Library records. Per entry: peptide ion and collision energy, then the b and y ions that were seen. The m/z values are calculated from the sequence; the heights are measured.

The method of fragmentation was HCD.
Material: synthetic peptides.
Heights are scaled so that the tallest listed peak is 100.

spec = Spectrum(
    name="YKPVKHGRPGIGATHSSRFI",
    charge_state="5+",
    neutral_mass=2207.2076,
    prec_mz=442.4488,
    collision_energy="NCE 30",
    mz=[292.166, 373.701, 414.891, 424.225, 430.919, 485.932, 488.254, 522.303, 531.618, 574.317, 607.339, 609.336, 621.833, 639.690, 681.394, 682.389, 728.394, 746.394, 796.924, 847.442],
    intensity=[12, 21, 3, 16, 3, 16, 9, 22, 100, 35, 14, 70, 7, 13, 6, 3, 14, 11, 15, 4],
    ion=["b2", "y6^2+", "y12^3+", "y7^2+", "b12^3+", "y14^3+", "y9^2+", "y4", "y15^3+", "y16^3+", "y17^3+", "y5", "y12^2+", "y18^3+", "b13^2+", "y19^3+", "y14^2+", "y6", "y15^2+", "y7"]
)

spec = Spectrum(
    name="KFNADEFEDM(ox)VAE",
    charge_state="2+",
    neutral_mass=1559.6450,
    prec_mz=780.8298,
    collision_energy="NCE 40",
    mz=[148.060, 219.098, 276.171, 390.214, 426.698, 461.251, 548.733, 576.278, 705.320, 852.389, 981.431, 1096.458, 1243.494],
    intensity=[100, 74, 10, 16, 1, 20, 2, 40, 58, 37, 17, 69, 5],
    ion=["y1", "y2", "b2", "b3", "b7^2+", "b4", "b9^2+", "b5", "b6", "b7", "b8", "b9", "b10"]
)

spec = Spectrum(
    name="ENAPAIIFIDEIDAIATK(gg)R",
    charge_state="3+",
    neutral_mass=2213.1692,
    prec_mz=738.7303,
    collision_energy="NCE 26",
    mz=[175.119, 244.093, 315.130, 351.716, 387.235, 417.257, 444.749, 501.291, 518.305, 589.342, 596.304, 623.325, 679.867, 702.426, 709.388, 753.402, 773.463, 809.944, 856.456, 866.486, 888.490, 902.004, 950.531, 986.049, 1001.574, 1130.616, 1213.610, 1245.643, 1358.727, 1505.796],
    intensity=[9, 34, 26, 5, 3, 8, 4, 7, 32, 77, 11, 7, 8, 36, 12, 34, 25, 43, 5, 24, 61, 11, 100, 20, 17, 11, 5, 26, 8, 6],
    ion=["y1", "b2", "b3", "y5^2+", "y6^2+", "y2", "y7^2+", "y8^2+", "y3", "y4", "b6", "y10^2+", "y11^2+", "y5", "b7", "y12^2+", "y6", "y13^2+", "b8", "y14^2+", "y7", "y15^2+", "y16^2+", "y17^2+", "y8", "y9", "b11", "y10", "y11", "y12"]
)

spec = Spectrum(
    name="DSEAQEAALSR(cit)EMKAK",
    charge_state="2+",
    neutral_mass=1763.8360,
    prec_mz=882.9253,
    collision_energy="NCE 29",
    mz=[147.113, 203.066, 218.150, 332.109, 346.245, 403.146, 477.285, 531.205, 606.328, 660.247, 681.856, 717.375, 731.284, 763.413, 781.896, 802.321, 850.445, 915.405, 963.529, 1002.437, 1034.566, 1105.603, 1234.646, 1362.705],
    intensity=[24, 34, 48, 100, 33, 89, 32, 32, 66, 53, 20, 41, 33, 18, 22, 52, 79, 25, 68, 8, 92, 100, 70, 21],
    ion=["y1", "b2", "y2", "b3", "y3", "b4", "y4", "b5", "y5", "b6", "y12^2+", "y13^2+", "b7", "y6", "y14^2+", "b8", "y7", "b9", "y8", "b10", "y9", "y10", "y11", "y12"]
)

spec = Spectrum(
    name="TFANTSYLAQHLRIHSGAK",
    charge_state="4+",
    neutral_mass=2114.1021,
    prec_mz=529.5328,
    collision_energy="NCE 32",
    mz=[147.113, 218.150, 249.123, 275.171, 320.160, 362.203, 384.727, 406.567, 434.203, 441.269, 444.262, 498.616, 499.262, 509.799, 527.627, 561.309, 573.828, 585.309, 599.324, 609.347, 612.346, 614.320, 665.889, 747.420, 768.448, 790.936, 841.460, 881.532, 898.482, 1018.590, 1217.686],
    intensity=[18, 1, 42, 7, 6, 16, 2, 2, 2, 8, 6, 8, 6, 22, 3, 10, 23, 2, 7, 99, 7, 2, 100, 96, 7, 86, 64, 7, 11, 7, 2],
    ion=["y1", "y2", "b2", "y3", "b3", "y4", "y7^2+", "y11^3+", "b4", "y8^2+", "y12^3+", "y13^3+", "y5", "y9^2+", "y14^3+", "y15^3+", "y10^2+", "b15^3+", "y16^3+", "y11^2+", "y6", "b16^3+", "y12^2+", "y13^2+", "y7", "y14^2+", "y15^2+", "y8", "y16^2+", "y9", "y11"]
)

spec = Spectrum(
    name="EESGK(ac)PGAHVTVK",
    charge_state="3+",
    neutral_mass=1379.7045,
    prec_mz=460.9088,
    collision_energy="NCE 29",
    mz=[147.113, 246.181, 259.092, 292.182, 327.700, 347.229, 356.211, 404.737, 446.297, 489.790, 518.301, 561.817, 583.356, 654.393, 711.415, 808.468],
    intensity=[8, 2, 3, 1, 1, 4, 5, 100, 3, 11, 4, 9, 4, 3, 9, 46],
    ion=["y1", "y2", "b2", "y5^2+", "y6^2+", "y3", "y7^2+", "y8^2+", "y4", "y9^2+", "y10^2+", "y11^2+", "y5", "y6", "y7", "y8"]
)